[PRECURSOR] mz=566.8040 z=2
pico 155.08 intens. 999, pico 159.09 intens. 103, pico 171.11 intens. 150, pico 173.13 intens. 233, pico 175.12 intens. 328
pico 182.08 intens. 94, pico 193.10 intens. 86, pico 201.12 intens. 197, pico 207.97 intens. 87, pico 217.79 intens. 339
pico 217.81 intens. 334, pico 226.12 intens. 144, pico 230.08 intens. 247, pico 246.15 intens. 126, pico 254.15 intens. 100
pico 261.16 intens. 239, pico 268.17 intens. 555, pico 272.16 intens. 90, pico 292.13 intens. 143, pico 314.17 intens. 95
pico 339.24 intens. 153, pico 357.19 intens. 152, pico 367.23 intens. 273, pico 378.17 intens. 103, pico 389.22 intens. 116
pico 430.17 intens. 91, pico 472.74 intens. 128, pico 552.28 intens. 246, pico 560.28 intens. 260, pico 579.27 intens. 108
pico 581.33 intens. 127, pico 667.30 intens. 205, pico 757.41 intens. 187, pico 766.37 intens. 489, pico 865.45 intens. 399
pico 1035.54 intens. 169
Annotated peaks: 261.16 -> y(2), 389.22 -> y(3), 552.28 -> y(4), 667.30 -> y(5), 766.37 -> y(6), 865.45 -> y(7), 1035.54 -> y(9), 155.08 -> b(2), 268.17 -> b(3), 367.23 -> b(4), 581.33 -> b(6), 339.24 -> a(4), 171.11 -> int(GI), 292.13 -> int(YQ), 314.17 -> int(VVD)
Match: PGIVVDYQNK
Reliability: confident
Modified residues: none; Molecular formula: C51H81N13O16; Calculated monoisotopic mass: 1131.5924 Da; Mass error: +0.9 ppm; Explained intensity: 55%; Bonds covered: 8 of 9; Protein: DBIRD complex subunit ZNF326 (ZNF326, Q5BKZ1); Species: Homo sapiens

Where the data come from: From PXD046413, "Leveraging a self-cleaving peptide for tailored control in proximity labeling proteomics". The biological material was derived from Homo sapiens. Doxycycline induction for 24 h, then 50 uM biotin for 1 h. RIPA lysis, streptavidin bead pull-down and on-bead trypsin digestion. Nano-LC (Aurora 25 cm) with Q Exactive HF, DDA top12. Conditions of this sample: material: cells; extract: streptavidin pull-down of biotinylated proteins. Proteins were cut into peptides with trypsin. Instrument | Q Exactive HF. Charge deconvolution was applied to those fragments whose charge was readable.